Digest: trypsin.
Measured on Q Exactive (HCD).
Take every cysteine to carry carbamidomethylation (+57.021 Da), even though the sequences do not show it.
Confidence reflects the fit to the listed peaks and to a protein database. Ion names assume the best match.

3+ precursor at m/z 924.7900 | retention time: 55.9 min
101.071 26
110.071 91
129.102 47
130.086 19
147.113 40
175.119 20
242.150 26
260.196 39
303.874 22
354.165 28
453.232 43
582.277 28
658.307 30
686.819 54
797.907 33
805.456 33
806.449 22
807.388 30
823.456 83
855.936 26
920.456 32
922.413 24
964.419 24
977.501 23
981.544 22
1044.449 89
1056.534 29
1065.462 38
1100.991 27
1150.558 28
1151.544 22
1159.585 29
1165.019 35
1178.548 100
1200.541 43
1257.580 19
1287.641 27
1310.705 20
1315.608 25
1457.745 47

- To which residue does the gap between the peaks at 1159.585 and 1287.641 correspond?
  Subtraction gives 128.056, which matches the residue mass of glutamine (Q) (128.059).

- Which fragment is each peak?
  y1 at 147.113, y2 at 260.196, y10 at 1159.585, y11 at 1287.641, y13 at 1457.745, y14++ at 797.907, b8 at 964.419, b9 at 1065.462, b10 at 1178.548, b11 at 1315.608, b11++ at 658.307, b12++ at 686.819, b14++ at 807.388, b16++ at 922.413, b18++ at 1044.449, b19++ at 1100.991, b20++ at 1165.019, b21++ at 1200.541, y1-H2O at 129.102, y1-NH3 at 130.086, a10 at 1150.558, internal LQ at 242.150, immonium Q at 101.071, immonium H at 110.071

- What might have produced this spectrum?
  [Acetyl]-MDSGRDFLTLHGLQDDEDLQALLK (prob. 99%)

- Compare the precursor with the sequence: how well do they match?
  Theoretical m/z 924.7885; mass error +1.6 ppm.

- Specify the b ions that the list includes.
  b8, b9, b10, b11, b12, b14, b16, b18, b19, b20 and b21.

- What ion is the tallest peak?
  Peak m/z 1178.548 -> b10: the first 10 residues (MDSGRDFLTL), charge 1+.

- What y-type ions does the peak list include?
  y1, y2, y10, y11, y13 and y14.